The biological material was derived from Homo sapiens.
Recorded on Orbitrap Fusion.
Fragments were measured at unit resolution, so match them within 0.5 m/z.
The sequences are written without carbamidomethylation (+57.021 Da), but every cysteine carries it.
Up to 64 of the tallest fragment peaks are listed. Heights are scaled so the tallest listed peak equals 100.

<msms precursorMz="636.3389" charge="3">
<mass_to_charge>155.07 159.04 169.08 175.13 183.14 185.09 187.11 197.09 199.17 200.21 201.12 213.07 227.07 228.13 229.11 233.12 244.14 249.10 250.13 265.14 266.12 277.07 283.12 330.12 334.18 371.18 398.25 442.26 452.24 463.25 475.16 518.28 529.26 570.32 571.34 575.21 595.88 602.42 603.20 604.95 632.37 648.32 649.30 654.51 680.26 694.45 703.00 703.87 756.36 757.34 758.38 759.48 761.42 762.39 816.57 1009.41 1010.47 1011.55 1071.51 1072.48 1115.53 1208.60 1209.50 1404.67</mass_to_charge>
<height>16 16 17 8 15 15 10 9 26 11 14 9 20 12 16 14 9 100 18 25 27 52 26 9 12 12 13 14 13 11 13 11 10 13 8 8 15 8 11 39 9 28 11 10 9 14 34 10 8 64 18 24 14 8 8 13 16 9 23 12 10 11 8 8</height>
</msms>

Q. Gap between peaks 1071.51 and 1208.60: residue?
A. The two peaks differ by 137.09; this matches histidine (H), residue mass 137.06.

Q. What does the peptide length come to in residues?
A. Its length is 16 residues.

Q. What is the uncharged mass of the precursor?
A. 1905.995 Da. Working: subtract the proton mass 1.00728 from the m/z, then multiply by 3.

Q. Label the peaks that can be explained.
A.
- y1+, 155.07
- y2+, 283.12
- y3+, 398.25
- y4+, 529.26
- y6+, 757.34
- y9+, 1071.51
- y10+, 1208.60
- y10++, 604.95
- y11++, 654.51
- y12+, 1404.67
- y12++, 703.00
- y13++, 759.48
- b2+, 277.07
- y2-NH3+, 266.12
- y10-H2O++, 595.88
- a2+, 249.10
- y2-H2O+ or y4++, 265.14
- y6+ M+1, 758.38
- y9+ M+1, 1072.48
- y10+ M+1, 1209.50

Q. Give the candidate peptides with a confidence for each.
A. YLILPVHSNIPMMDQK(+8)
Match probability: 99%
Could also be: none

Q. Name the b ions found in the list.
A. b2.

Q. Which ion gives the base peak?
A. m/z 249.10 is identified as a2+, representing the first 2 residues (YL), charge 1+, minus CO.

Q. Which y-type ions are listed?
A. y1, y2, y3, y4, y6, y9, y10, y11, y12 and y13.